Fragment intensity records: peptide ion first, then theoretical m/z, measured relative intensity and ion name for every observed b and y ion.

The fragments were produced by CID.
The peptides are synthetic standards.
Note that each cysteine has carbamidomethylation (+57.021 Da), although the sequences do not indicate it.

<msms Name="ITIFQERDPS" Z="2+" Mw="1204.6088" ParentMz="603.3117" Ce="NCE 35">
<mz>203.103 215.139 318.130 328.223 439.704 444.751 474.231 475.292 496.246 502.264 546.770 550.790 731.332 732.393 878.400 888.494 991.484 1003.521 1092.532</mz>
<i>307 115 154 96 77 58 384 192 557 173 230 941 519 211 884 307 442 999 77</i>
<ion>"y2" "b2" "y3" "b3" "y7^2" "b7^2" "y4" "b4" "y8^2" "b8^2" "y9^2" "b9^2" "y6" "b6" "y7" "b7" "y8" "b8" "y9"</ion>
</msms>

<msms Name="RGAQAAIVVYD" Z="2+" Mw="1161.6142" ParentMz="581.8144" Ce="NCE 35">
<mz>242.635 297.108 334.696 384.230 396.177 413.226 433.764 484.263 495.245 515.296 555.300 608.329 668.384 679.366 750.403 767.452 866.521 878.462 949.499 1029.584</mz>
<i>10 370 20 100 130 10 450 30 170 999 60 30 210 20 20 280 669 10 10 20</i>
<ion>"b5^2" "y2" "b7^2" "b8^2" "y3" "b4" "b9^2" "b5" "y4" "b10^2" "b6" "y5" "b7" "y6" "y7" "b8" "b9" "y8" "y9" "b10"</ion>
</msms>

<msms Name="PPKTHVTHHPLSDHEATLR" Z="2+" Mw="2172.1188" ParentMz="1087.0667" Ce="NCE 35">
<mz>323.208 389.251 460.288 561.314 589.330 660.383 726.389 761.430 841.416 875.443 898.489 925.966 928.448 990.014 1000.011 1035.548 1038.540 1041.532 1138.585 1245.685 1275.644 1332.717 1412.703 1447.744 1513.751 1584.803 1612.819 1713.846 1749.878 1784.883 1850.926 1999.014</mz>
<i>10 10 100 30 20 110 999 50 100 90 220 120 70 519 50 490 180 40 849 50 410 20 200 599 250 20 90 50 70 10 20 30</i>
<ion>"b3" "y3" "y4" "b5" "y5" "b6" "y6" "b7" "y7" "y15^2" "b8" "y16^2" "y8" "y17^2" "b18^2" "b9" "y18^2" "y9" "y10" "b11" "y11" "b12" "y12" "b13" "y13" "b14" "y14" "b15" "y15" "b16" "y16" "b18"</ion>
</msms>

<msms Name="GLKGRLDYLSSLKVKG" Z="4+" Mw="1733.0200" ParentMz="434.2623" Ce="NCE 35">
<mz>171.113 204.134 211.143 216.152 256.669 272.694 299.208 303.203 313.211 316.211 339.534 356.229 359.727 368.545 370.724 397.556 416.269 452.256 460.273 479.280 497.800 508.798 510.972 512.330 521.979 544.382 552.314 553.670 555.314 559.673 595.830 625.414 631.414 652.372 716.420 718.446</mz>
<i>40 50 20 10 10 20 80 80 10 30 10 50 80 30 160 70 80 150 20 390 160 160 50 10 999 90 70 80 10 140 80 10 80 30 30 150</i>
<ion>"b2" "y2" "y6^3" "y4^2" "b5^2" "y5^2" "b3" "y3" "b6^2" "y6^2" "b9^3" "b4" "y7^2" "b10^3" "b7^2" "b11^3" "y8^2" "b8^2" "y12^3" "y13^3" "y9^2" "b9^2" "b14^3" "b5" "y14^3" "y5" "b10^2" "b15^3" "y10^2" "y15^3" "b11^2" "b6" "y6" "b12^2" "b13^2" "y7"</ion>
</msms>

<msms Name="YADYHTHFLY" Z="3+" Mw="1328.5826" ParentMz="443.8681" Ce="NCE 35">
<mz>182.081 235.108 295.165 325.632 350.135 409.203 490.735 518.220 548.248 574.762 583.767 680.340 888.363 1035.432</mz>
<i>999 70 230 20 80 30 200 440 290 969 340 20 20 10</i>
<ion>"y1" "b2" "y2" "b5^2" "b3" "y6^2" "y7^2" "b8^2" "y8^2" "b9^2" "y9^2" "y5" "b7" "b8"</ion>
</msms>

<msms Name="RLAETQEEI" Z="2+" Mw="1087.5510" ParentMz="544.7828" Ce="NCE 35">
<mz>261.145 270.192 286.164 341.230 390.187 414.714 470.272 479.235 518.246 571.320 619.293 699.378 748.336 819.373 828.421 957.464</mz>
<i>30 10 20 40 60 110 340 999 60 40 60 120 10 10 170 260</i>
<ion>"y2" "b2" "b5^2" "b3" "y3" "b7^2" "b4" "b8^2" "y4" "b5" "y5" "b6" "y6" "y7" "b7" "b8"</ion>
</msms>

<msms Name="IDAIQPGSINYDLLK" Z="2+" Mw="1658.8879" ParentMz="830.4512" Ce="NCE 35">
<mz>260.197 300.155 373.281 413.239 439.753 483.269 488.308 541.298 560.306 624.335 638.351 651.371 680.877 695.372 716.396 765.414 773.909 782.404 878.498 895.488 965.530 1009.531 1022.552 1119.604 1172.595 1247.663 1287.622 1360.747 1400.706 1513.790</mz>
<i>10 50 20 60 20 20 30 150 50 50 30 30 30 130 70 170 110 70 60 60 60 30 50 999 10 120 20 20 20 50</i>
<ion>"y2" "b3" "y3" "b4" "y7^2" "y8^2" "y4" "b5" "y10^2" "y11^2" "b6" "y5" "y12^2" "b7" "y13^2" "y6" "y14^2" "b8" "y7" "b9" "y8" "b10" "y9" "y10" "b11" "y11" "b12" "y12" "b13" "b14"</ion>
</msms>